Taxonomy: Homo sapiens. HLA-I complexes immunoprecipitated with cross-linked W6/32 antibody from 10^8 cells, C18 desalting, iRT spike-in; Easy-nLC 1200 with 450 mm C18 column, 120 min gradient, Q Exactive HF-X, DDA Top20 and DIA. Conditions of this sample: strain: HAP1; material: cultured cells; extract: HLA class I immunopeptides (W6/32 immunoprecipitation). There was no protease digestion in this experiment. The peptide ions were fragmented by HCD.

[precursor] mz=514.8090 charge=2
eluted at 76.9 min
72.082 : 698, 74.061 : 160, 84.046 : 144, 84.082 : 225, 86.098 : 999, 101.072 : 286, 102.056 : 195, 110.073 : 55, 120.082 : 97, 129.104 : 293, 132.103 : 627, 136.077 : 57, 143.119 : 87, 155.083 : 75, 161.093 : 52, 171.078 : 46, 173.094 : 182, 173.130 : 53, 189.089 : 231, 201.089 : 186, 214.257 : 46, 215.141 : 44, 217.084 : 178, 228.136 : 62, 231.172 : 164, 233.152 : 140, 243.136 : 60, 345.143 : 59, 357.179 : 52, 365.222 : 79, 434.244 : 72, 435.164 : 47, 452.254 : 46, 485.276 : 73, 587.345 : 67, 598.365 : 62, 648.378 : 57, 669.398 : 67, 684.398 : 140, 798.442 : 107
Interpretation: AELKNLEVL (firm)
Chemical formula: C46H81N11O15
Monoisotopic mass: 1027.5914 Da
Precursor error: +11.7 ppm
Source protein: Ras suppressor protein 1 (RSU1, Q15404)
Organism: Homo sapiens
Measured neutral mass: 1027.603 Da
Order taken from the database: A1-E2, L3-K4, N5-L6
Peak identities:
y1 132.103
y2 231.172
y5 587.345
b2 201.089
b6 669.398
b7 798.442
a2 173.094
int(EL-CO) 215.141
int(NL) 228.136
int(EL) 243.136
int(NLE) 357.179
int(ELKN) 485.276
Imm-V 72.082
Imm-E-H2O 84.046
Imm-K-NH3 84.082
Imm-L/I 86.098
Imm-E 102.056